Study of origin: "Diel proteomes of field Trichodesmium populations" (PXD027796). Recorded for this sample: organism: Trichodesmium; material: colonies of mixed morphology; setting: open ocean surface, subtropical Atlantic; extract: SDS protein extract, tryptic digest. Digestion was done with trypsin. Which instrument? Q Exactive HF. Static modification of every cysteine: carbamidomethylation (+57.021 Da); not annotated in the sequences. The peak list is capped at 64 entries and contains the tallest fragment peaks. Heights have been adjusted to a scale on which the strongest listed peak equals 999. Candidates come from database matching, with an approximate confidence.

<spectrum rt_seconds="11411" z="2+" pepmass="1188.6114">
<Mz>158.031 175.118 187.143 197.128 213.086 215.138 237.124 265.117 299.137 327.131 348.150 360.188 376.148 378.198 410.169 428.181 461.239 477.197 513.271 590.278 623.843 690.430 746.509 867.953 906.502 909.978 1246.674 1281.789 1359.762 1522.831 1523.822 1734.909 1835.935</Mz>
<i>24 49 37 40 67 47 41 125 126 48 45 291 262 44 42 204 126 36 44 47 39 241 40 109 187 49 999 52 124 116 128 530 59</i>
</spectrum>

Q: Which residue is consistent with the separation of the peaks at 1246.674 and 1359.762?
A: Between the peaks lies a gap of 113.088, matching leucine or isoleucine (L/I), for which the residue mass is 113.084.

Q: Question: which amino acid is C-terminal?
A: Residue: arginine (R).

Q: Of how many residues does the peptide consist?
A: It contains 20 residues.

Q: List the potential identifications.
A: LTYYTPDYIPKDTDLLAAFR - 0.99

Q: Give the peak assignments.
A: y1 = 175.12; y6 = 690.43; y8 = 906.50; y11 = 1246.67; y11(2+) = 623.84; y12 = 1359.76; y13 = 1522.83; y15 = 1734.91; y15(2+) = 867.95; y16 = 1835.94; b2 = 215.14; b3 = 378.20; y16-17(2+) = 909.98; b2-18 = 197.13; b3-18 = 360.19; a2 = 187.14; internal-PD = 213.09; internal-TY-28 = 237.12; internal-TY = 265.12; internal-YY-28 = 299.14; internal-YY = 327.13; internal-PDY = 376.15; internal-TYY-18 = 410.17; internal-TYY = 428.18; internal-YTPD = 477.20; y13 13C = 1523.82